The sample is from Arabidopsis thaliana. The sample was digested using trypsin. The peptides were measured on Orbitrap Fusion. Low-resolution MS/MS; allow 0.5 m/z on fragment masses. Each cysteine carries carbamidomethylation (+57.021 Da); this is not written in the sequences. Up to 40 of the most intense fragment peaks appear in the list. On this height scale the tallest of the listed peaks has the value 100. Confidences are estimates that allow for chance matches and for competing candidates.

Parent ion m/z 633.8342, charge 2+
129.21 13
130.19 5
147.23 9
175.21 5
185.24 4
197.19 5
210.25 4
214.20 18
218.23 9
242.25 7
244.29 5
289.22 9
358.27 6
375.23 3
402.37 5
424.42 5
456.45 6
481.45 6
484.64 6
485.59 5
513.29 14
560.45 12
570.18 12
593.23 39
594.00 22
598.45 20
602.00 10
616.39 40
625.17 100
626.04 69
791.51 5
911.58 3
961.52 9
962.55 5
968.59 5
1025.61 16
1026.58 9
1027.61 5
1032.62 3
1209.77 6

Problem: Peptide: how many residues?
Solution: A total of 12 residues.

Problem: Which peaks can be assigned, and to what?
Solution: 147.23 is y(1), 218.23 is y(2), 289.22 is y(3), 402.37 is y(4), 911.58 is y(8), 456.45 is y(8)²⁺, 968.59 is y(9), 1025.61 is y(10), 570.18 is y(11)²⁺, 242.25 is b(2), 129.21 is y(1)-H2O, 961.52 is b(9)-NH3, 1032.62 is b(10)-NH3, 214.20 is a(2), 513.29 is y(10)²⁺ or y(5)-NH3, 625.17 is precursor-H2O²⁺, 962.55 is b(9)-NH3 iso1, 1026.58 is y(10) iso1

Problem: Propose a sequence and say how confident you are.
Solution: QIGGPM(+15.99)HQLAAK - very high

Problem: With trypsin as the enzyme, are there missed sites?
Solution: None present.